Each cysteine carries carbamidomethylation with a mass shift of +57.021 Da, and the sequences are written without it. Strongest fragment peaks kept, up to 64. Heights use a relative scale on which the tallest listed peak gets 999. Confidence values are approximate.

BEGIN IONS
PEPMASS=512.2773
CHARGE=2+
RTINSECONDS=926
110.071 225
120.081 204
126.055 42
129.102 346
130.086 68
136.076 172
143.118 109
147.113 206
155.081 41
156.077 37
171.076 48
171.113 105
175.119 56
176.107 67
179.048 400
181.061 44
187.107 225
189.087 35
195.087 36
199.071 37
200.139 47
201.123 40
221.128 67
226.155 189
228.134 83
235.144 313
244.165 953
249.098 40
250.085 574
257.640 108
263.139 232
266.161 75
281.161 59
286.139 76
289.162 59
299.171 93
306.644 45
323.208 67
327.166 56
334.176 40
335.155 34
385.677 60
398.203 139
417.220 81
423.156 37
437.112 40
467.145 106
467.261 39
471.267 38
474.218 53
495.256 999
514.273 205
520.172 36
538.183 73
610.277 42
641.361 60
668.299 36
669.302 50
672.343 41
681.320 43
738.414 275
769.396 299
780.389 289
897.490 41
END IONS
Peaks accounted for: 129.102 -> y1-18; 130.086 -> y1-17; 143.118 -> a2; 147.113 -> y1; 171.113 -> b2; 226.155 -> y2-18; 244.165 -> y2; 286.139 -> b3; 323.208 -> int. PPK; 398.203 -> y4-18; 495.256 -> int. PPKGD; 641.361 -> y6; 738.414 -> y7; 780.389 -> b8
Assignment: VADPPKGDPK (99%)
Monoisotopic mass: 1022.5397 Da; Error: +0.4 ppm; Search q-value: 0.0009; Species: Bos taurus; Residues the ladder does not order: V1-A2, P5-D8

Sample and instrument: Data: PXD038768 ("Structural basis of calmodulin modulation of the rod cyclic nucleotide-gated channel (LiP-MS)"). In terms of species, the sample is from Bos taurus. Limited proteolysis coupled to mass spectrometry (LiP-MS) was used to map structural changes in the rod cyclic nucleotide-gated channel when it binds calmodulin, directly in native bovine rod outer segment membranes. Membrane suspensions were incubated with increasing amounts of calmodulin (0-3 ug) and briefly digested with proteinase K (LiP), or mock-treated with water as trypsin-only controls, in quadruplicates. Sample details: material: rod outer segment membranes. Peptides were generated by digestion with trypsin. MS instrument: Orbitrap Exploris 480 | fragmentation: HCD.